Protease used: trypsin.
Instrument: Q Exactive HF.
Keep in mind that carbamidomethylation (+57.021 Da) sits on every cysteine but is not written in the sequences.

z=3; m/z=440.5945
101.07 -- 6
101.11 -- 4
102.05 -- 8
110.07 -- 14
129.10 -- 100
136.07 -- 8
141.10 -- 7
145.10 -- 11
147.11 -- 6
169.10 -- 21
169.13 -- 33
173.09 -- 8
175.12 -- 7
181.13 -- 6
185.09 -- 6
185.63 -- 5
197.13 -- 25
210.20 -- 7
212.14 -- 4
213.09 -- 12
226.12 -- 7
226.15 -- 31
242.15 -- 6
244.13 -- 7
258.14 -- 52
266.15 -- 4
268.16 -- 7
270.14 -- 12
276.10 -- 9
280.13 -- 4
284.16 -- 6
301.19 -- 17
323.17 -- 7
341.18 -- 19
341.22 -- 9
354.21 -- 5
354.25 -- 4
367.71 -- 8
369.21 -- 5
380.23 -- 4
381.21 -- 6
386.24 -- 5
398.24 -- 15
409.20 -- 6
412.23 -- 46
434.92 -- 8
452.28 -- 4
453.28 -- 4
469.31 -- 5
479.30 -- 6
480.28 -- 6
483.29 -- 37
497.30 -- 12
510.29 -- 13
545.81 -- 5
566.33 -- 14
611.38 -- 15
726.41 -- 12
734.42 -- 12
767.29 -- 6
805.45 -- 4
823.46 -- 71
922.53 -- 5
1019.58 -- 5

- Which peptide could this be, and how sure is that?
  1) KTAPVPDKPKPAA (confidence 0.99)

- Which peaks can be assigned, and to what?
    101.11 a1
  141.10 int(AP-28)
  145.10 int(TA-28)
  169.10 int(AP)
  169.13 int(PV-28)
  173.09 int(TA)
  185.09 int(PD-28)
  197.13 int(PV)
  212.14 b2-18
  213.09 int(PD)
  226.15 int(KP)
  242.15 y5(2+)
  244.13 int(DK)
  258.14 y3
  268.16 int(APV)
  270.14 int(TAP)
  284.16 b3-17
  301.19 b3
  341.18 int(PDK)
  354.25 int(KPK)
  369.21 y4-17
  380.23 b4-18
  381.21 b4-17
  386.24 y4
  398.24 b4
  409.20 int(PVPD)
  412.23 y8(2+)
  434.92 parent-17(3+)
  469.31 a5
  479.30 b5-18
  480.28 b5-17
  483.29 y5
  497.30 b5
  510.29 y10(2+)
  545.81 y11(2+)
  566.33 int(PDKPK)
  611.38 y6
  726.41 y7
  805.45 y8-18
  823.46 y8
  922.53 y9
  1019.58 y10

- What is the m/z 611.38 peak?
  The peak at m/z 611.38 is assigned to y6, which represents the last 6 residues (KPKPAA), charge 1+.